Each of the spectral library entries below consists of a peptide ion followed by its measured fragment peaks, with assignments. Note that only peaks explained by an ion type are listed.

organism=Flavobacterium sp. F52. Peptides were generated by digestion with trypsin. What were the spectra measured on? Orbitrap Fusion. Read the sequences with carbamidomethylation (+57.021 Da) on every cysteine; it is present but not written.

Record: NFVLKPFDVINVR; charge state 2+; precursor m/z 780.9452
234.1248 7 a2
242.1860 3 LK internal
247.1452 2 FV internal
262.1188 14 b2
327.2013 2 VIN internal
333.1963 2 a3
344.1594 3 b3-NH3
360.2272 1 FVL internal
361.1859 49 b3
371.2036 1 y3-NH3
457.2426 2 b4-NH3
474.2693 14 b4
480.2661 2 y8 2+
501.3179 2 y4
535.8017 1 y9-NH3 2+
544.3132 9 y9 2+
600.3802 13 y5
600.8565 4 y10 2+
601.3622 4 y10 2+ isotope
602.3579 1 b5
650.3906 11 y11 2+
699.4142 1 b6
723.9263 3 y12 2+
724.4250 3 y12 2+ isotope
771.9418 2 precursor-H2O 2+
772.4333 9 precursor-NH3 2+
862.4775 3 y7
941.5272 1 y8-H2O
959.5272 100 y8
1087.6245 13 y9
1200.7031 8 y10
Confidence: 99%